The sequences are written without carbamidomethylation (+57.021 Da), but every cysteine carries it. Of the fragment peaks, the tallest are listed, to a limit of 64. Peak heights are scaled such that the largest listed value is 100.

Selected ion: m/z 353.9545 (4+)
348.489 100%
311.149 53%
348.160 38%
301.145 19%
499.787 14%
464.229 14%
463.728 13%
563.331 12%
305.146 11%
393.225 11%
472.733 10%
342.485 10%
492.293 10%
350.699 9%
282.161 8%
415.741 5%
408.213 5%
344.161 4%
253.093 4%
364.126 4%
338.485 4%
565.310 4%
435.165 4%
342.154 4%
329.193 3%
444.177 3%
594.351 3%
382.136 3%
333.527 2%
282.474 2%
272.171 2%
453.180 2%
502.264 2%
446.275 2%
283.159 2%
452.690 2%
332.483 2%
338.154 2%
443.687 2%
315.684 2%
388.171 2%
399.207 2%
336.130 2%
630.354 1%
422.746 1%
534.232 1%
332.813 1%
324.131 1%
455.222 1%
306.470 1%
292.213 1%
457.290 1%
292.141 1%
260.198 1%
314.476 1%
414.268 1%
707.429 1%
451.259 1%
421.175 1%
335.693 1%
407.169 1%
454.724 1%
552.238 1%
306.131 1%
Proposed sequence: IGIMPGHIHKPGR [probable, 90%]
Molecular formula: C63H105N21O14S; Monoisotopic mass: 1411.7871 Da; Intensity explained: 8%; Bond coverage: 8 of 12; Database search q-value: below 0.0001; From protein: Succinate--CoA ligase [ADP-forming] subunit alpha (sucD, Q1D6I8); Species: Myxococcus xanthus
Assigned peaks:
283.159  y(10)⁴⁺
329.193  y(3)
333.527  y(9)³⁺
422.746  y(7)²⁺
451.259  y(8)²⁺
457.290  y(4)
499.787  y(9)²⁺
565.310  y(10)²⁺
594.351  y(5)
707.429  y(6)

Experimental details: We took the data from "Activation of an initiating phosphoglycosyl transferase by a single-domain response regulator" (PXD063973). Organism: Myxococcus xanthus DK 1622. The protease here was trypsin. Setup: Orbitrap Exploris 480, HCD.